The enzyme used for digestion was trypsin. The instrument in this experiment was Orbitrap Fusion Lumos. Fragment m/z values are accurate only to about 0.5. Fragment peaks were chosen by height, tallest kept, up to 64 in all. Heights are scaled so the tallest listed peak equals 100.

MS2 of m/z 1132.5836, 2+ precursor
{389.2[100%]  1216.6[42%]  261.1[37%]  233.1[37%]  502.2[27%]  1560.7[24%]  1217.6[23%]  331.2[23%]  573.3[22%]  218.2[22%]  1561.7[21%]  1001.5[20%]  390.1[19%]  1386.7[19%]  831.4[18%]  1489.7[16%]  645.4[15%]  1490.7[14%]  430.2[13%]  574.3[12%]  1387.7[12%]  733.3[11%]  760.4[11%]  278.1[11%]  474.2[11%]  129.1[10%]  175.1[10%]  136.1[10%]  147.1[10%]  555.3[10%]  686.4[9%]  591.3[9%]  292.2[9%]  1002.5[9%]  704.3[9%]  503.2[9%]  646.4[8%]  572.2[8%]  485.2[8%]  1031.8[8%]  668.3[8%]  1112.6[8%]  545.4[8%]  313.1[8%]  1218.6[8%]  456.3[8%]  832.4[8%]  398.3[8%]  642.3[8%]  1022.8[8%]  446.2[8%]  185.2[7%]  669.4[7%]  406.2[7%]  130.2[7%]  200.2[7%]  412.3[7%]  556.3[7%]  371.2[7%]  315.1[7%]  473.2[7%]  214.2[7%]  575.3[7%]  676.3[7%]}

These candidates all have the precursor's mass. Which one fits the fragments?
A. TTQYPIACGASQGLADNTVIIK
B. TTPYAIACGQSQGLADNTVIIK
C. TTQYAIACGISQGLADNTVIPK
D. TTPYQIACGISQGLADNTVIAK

Answer: D

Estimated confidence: 0.99
Fragment matches: {"y1": 147.1, "y2": 218.2, "y3": 331.2, "y4": 430.2, "y6": 645.4, "y7": 760.4, "y8": 831.4, "y10": 1001.5, "y12": 1216.6, "y14": 1386.7, "y15": 1489.7, "y16": 1560.7, "y20²⁺": 1031.8, "b5": 591.3, "b6": 704.3, "y1-H2O": 129.1, "y2-H2O": 200.2, "y3-H2O": 313.1, "y4-H2O": 412.3, "y11-NH3": 1112.6, "b2-H2O": 185.2, "b4-NH3": 446.2, "b5-H2O": 573.3, "b6-H2O": 686.4, "a2": 175.1, "a6": 676.3, "imm Y": 136.1, "y6+i": 646.4, "y8+i": 832.4, "y10+i": 1002.5, "y12+i": 1217.6, "y14+i": 1387.7, "y15+i": 1490.7, "y16+i": 1561.7}